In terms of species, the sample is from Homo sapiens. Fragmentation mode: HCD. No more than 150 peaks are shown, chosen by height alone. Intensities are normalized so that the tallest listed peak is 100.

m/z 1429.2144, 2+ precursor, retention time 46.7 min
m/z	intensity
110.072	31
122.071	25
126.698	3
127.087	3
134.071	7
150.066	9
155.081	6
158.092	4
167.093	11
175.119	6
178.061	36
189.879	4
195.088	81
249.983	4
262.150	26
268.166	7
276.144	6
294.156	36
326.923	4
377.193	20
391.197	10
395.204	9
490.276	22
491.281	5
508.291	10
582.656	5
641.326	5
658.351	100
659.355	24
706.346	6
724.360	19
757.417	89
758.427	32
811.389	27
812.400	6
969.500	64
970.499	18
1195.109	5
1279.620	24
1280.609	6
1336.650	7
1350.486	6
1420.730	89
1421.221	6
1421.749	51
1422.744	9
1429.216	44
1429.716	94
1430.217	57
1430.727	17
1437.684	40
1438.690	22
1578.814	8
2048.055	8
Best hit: GHVTISESPEELGTPGPSLPDVPGIESR
Posterior probability: 99%
Modifications: none | Chemical formula: C123H197N33O45 | Calculated monoisotopic mass: 2856.4141 Da | Precursor error: +0.0 ppm | Intensity explained: 85% | Cleavages seen: 15 of 27 | From protein: Reticulon-1 (RTN1, Q16799) | Taxon: Homo sapiens | Order not fixed by the main ion series: G1-H2, S6-E7, P9-L12, P15-L19, P20-D21, P23-I25
Labelled peaks: 175.119 = y1 | 262.150 = y2 | 391.197 = y3 | 658.351 = y6 | 757.417 = y7 | 969.500 = y9 | 1420.730 = y14 | 1578.814 = y16 | 195.088 = b2 | 294.156 = b3 | 395.204 = b4 | 508.291 = b5 | 724.360 = b7 | 811.389 = b8 | 1279.620 = b12 | 1336.650 = b13 | 1437.684 = b14 | 158.092 = y1-17 | 641.326 = y6-17 | 276.144 = b3-18 | 377.193 = b4-18 | 490.276 = b5-18 | 706.346 = b7-18 | 167.093 = a2 | 1429.216 = prec^2 | 127.087 = int PG-28 | 155.081 = int PG | 268.166 = int PGI | 110.072 = imm. H | 491.281 = b5-18 13C | 659.355 = y6 13C | 758.427 = y7 13C | 812.400 = b8 13C | 970.499 = y9 13C | 1429.716 = prec^2 13C | 1430.217 = prec^2 13C2 | 1430.727 = prec^2 13C3 | 1438.690 = b14 13C